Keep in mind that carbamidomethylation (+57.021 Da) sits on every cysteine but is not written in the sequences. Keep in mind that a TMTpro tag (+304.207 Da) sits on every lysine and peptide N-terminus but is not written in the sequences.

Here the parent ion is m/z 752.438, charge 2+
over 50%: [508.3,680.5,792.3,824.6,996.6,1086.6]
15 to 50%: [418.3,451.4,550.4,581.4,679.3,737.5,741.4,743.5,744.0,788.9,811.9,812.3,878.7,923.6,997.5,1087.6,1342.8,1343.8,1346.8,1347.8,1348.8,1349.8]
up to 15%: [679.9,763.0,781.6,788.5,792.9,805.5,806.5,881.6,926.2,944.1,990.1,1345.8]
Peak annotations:
mz,ion
418.3,b1
451.4,y1
508.3,y2
581.4,b2
680.5,b3
737.5,y4
743.5,p-H2O++
824.6,y5
881.6,b5
923.6,y6
996.6,b6
997.5,b6 13C
1086.6,y7
1087.6,y7 13C
Candidate sequences:
- IYVSNDGK (secure)
Calculated monoisotopic mass: 1502.8590 Da
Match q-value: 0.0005

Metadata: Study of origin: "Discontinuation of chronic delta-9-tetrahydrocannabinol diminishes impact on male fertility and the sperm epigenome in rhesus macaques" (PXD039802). Species sampled: Macaca mulatta. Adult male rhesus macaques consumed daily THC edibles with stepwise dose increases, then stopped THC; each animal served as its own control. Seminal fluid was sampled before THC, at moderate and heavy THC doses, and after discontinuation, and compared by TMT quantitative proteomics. Digested with trypsin. Tandem mass spectra were obtained on Orbitrap Fusion. MS2 resolution: low (0.5 m/z tolerance).